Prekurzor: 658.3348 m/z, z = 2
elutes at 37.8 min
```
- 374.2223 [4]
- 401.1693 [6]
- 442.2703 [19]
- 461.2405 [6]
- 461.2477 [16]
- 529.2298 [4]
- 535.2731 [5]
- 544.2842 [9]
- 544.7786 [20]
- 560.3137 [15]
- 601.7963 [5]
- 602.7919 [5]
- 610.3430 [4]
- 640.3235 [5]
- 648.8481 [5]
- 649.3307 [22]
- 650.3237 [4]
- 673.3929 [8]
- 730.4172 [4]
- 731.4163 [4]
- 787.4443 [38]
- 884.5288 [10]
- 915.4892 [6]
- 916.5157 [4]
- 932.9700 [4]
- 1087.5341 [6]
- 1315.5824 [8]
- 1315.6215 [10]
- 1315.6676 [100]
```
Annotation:
| m/z | ion |
|---|---|
| 461.2477 | y4 |
| 560.3137 | y5 +V |
| 673.3929 | y6 +L |
| 730.4172 | y7 +G |
| 787.4443 | y8 +G |
| 915.4892 | y9 +Q |
| 1087.5341 | y11 +N(+0.98)G |
| 544.2842 | y11^2+ |
| 601.7963 | y12^2+ +D |
| 401.1693 | b4 |
| 529.2298 | b5 +Q |
| 535.2731 | y11-H2O^2+ |
| 649.3307 | p-H2O^2+ |
| 1315.6676 | p |
Likeliest peptide: LDN(+0.98)GQGGLVSAQR
Match confidence: highly likely
Modified residues: deamidation on N3
Chemical formula: C53H90N18O21
Calculated monoisotopic mass: 1314.6528 Da
Precursor error: +1.7 ppm
Cleavages seen: 8 of 12
Observed mass: 1314.655 Da
Order not shown by the fragments: N3-G4, S10-R13

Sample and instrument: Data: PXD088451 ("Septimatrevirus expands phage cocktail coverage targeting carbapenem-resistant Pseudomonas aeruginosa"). Digestion enzyme: trypsin. Note that the instrument was timsTOF HT.